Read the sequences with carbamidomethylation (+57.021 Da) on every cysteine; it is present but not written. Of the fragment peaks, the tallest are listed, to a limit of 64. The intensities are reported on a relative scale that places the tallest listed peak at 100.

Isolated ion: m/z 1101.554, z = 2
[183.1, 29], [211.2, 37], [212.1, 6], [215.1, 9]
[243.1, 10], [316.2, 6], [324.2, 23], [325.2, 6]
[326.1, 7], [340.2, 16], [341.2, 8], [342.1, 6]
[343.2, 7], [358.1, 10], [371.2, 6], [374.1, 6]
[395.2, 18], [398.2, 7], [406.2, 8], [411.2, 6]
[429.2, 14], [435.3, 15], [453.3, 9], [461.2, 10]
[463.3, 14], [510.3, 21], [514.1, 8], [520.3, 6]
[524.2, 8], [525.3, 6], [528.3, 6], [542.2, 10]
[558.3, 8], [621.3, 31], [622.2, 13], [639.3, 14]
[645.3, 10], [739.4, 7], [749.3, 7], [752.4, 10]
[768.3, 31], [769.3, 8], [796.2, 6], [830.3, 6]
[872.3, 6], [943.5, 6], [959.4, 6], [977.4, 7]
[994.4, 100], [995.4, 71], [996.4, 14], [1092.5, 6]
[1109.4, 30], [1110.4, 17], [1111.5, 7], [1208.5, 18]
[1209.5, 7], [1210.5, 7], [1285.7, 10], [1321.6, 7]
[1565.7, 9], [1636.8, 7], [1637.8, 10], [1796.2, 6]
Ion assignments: 215.1 -> a2, 243.1 -> b2, 340.2 -> b3, 406.2 -> y3, 435.3 -> b4-H2O, 453.3 -> b4, 463.3 -> y4, 621.3 -> y6, 622.2 -> y6 isotope, 752.4 -> b7, 768.3 -> y7, 769.3 -> y7 isotope, 977.4 -> y9-NH3, 994.4 -> y9, 995.4 -> y9 isotope, 1109.4 -> y10, 1110.4 -> y10 isotope, 1208.5 -> y11, 1209.5 -> y11 isotope, 1321.6 -> y12, 1565.7 -> y14, 1636.8 -> y15
Candidates, best first:
1. EIPIIADELVDPEFGTGCVK (0.99)
Elemental formula: C98H156N22O33S | Intensity explained: 52% | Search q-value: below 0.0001 | From protein: Valine--tRNA ligase (valS, Q10YZ0) | Neutral mass: 2201.093 Da | Stretches of unproven order: E1-I2, P12-E13, G15-T16, C18-K20

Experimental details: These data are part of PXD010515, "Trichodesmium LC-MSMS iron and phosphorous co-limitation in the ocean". The sample was obtained from Trichodesmium erythraeum IMS101. The peptides come from proteins digested with trypsin. Recorded on Orbitrap Fusion. Fragment masses are of low resolution, good to about 0.5 m/z.